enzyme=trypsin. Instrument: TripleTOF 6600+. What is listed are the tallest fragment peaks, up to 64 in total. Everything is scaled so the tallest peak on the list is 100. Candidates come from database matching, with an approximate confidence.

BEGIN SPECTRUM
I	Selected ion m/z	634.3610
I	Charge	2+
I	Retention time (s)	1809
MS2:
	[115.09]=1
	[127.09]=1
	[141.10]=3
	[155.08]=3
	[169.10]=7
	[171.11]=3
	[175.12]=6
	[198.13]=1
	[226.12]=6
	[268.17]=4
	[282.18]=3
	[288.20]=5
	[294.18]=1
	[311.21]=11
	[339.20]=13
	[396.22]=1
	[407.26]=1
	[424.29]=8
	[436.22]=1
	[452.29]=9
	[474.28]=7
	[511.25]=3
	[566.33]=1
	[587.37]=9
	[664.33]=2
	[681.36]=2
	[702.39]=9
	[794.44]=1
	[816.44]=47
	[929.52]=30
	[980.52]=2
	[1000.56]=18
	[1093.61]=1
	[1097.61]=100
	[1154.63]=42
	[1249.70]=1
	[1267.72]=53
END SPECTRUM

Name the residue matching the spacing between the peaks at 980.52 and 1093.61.
Between the peaks lies a gap of 113.09, matching leucine or isoleucine (L/I), for which the residue mass is 113.08.

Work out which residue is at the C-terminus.
Arginine (R).

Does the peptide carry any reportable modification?
None to report.

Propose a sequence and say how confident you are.
IGPAINDLWLR (0.99)

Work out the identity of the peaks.
175.12: y(1)+; 288.20: y(2)+; 474.28: y(3)+; 587.37: y(4)+; 702.39: y(5)+; 816.44: y(6)+; 929.52: y(7)+; 1000.56: y(8)+; 1097.61: y(9)+; 1154.63: y(10)+; 171.11: b(2)+; 268.17: b(3)+; 339.20: b(4)+; 452.29: b(5)+; 566.33: b(6)+; 681.36: b(7)+; 794.44: b(8)+; 980.52: b(9)+; 1093.61: b(10)+; 664.33: b(7)-NH3+; 311.21: a(4)+; 424.29: a(5)+; 1267.72: precursor+; 127.09: int GP-CO; 141.10: int PA-CO; 155.08: int GP; 169.10: int PA; 226.12: int GPA; 282.18: int PAI; 396.22: int PAIN; 511.25: int PAIND